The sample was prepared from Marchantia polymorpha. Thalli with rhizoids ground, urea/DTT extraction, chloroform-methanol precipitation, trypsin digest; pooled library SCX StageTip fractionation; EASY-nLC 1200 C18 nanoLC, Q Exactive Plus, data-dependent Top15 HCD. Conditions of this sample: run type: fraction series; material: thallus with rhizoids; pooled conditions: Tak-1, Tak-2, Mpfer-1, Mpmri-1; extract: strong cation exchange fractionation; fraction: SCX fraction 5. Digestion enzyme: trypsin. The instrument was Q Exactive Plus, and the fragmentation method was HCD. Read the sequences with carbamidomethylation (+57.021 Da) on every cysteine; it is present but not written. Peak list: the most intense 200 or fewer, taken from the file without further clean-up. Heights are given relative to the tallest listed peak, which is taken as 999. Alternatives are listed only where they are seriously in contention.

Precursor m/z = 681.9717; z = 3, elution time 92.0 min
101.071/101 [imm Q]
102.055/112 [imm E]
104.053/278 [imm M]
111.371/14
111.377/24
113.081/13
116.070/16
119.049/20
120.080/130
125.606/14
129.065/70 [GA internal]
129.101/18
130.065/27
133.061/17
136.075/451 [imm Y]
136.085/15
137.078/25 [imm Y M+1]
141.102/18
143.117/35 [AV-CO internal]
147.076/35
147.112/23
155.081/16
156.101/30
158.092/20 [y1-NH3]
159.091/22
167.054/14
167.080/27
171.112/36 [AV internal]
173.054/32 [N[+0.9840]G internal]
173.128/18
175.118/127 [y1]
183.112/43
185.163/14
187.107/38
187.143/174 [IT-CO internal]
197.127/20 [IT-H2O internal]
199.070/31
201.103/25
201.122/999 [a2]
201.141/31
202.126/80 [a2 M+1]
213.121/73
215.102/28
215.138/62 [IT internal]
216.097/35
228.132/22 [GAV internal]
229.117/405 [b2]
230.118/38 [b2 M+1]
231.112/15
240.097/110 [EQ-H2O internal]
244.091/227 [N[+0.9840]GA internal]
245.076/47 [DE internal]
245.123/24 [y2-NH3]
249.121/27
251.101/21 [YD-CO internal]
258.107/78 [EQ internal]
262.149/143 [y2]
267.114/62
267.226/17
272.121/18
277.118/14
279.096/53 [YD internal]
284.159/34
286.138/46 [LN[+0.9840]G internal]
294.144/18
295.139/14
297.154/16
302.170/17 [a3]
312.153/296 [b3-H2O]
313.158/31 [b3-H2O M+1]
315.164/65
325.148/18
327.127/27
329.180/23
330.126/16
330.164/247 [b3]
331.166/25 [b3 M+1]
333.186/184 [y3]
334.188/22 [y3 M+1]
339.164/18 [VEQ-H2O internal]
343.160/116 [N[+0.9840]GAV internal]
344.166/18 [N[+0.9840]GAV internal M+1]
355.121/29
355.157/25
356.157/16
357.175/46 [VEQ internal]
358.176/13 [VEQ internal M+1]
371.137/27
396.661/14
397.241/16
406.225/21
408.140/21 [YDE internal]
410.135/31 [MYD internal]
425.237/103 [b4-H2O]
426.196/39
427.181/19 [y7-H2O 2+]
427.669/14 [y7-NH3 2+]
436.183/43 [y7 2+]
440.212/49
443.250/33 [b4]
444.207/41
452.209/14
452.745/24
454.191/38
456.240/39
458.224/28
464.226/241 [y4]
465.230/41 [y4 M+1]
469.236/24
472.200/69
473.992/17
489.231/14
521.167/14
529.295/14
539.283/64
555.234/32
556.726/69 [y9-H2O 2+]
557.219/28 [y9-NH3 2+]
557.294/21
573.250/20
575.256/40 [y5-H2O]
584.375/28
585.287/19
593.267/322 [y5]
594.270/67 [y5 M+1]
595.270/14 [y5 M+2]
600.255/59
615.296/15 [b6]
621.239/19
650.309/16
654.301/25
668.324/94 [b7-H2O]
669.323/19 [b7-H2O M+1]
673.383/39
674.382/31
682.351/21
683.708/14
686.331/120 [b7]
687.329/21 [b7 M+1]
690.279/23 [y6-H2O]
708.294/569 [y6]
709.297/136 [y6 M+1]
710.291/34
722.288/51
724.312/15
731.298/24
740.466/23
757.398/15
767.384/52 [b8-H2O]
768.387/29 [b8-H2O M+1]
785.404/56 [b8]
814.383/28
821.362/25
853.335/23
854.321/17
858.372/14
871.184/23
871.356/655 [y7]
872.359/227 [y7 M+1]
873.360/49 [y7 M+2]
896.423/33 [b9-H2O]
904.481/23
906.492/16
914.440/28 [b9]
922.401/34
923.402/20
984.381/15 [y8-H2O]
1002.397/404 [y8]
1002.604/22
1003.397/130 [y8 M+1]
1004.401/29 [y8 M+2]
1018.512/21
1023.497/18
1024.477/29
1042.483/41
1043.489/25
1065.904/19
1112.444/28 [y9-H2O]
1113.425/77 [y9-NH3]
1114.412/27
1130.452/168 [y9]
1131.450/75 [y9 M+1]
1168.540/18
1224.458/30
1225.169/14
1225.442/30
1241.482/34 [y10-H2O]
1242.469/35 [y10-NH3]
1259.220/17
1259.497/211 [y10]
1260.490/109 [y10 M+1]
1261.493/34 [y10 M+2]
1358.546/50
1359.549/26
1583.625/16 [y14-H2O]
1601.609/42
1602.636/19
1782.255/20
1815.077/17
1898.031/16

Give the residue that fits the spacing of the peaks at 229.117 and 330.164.
It works out to 101.047, which fits threonine (T) (residue mass 101.048).

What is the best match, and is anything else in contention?
DITLN[+0.9840]GAVEQMYDEMASR (90%)